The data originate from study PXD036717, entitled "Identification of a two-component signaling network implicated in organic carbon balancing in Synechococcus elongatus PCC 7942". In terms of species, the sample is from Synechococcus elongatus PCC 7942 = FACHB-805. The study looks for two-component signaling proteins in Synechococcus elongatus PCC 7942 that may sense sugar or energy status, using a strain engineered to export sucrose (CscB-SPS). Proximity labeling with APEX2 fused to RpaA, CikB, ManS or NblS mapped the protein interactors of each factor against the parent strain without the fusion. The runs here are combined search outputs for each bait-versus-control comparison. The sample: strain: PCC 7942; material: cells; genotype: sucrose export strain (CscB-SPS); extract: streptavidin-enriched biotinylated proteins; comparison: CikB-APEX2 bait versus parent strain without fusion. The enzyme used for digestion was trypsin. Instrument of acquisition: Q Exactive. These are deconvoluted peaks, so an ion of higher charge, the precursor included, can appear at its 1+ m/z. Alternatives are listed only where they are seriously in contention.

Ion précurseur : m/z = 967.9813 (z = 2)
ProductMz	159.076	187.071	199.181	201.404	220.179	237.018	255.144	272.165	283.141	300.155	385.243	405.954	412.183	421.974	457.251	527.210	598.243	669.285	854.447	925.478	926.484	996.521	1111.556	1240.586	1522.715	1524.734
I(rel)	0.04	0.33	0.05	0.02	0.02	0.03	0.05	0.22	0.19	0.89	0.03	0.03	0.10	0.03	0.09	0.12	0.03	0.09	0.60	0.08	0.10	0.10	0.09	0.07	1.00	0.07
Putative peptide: GEIIPGQEDAAPSNVGQPR [99%]
Modifications: none
Calculated monoisotopic mass: 1933.9494 Da
Error: -0.7 ppm
Bonds covered: 9 of 18
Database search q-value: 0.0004
Source protein: Small ribosomal subunit protein uS3 (rpsC, Q31L13)
Position in protein: 208-226
Species: Synechococcus elongatus
Order taken from the database: G1-E2, P5-Q7, P12-V15, G16-R19
Peak annotations: 457.25: y4; 854.45: y8; 925.48: y9; 996.52: y10; 1111.56: y11; 1240.59: y12; 1522.72: y15; 187.07: b2; 300.16: b3; 255.14: y2-NH3; 159.08: a2; 283.14: int. PGQ; 412.18: int. PGQE; 527.21: int. PGQED; 598.24: int. PGQEDA; 926.48: y9+i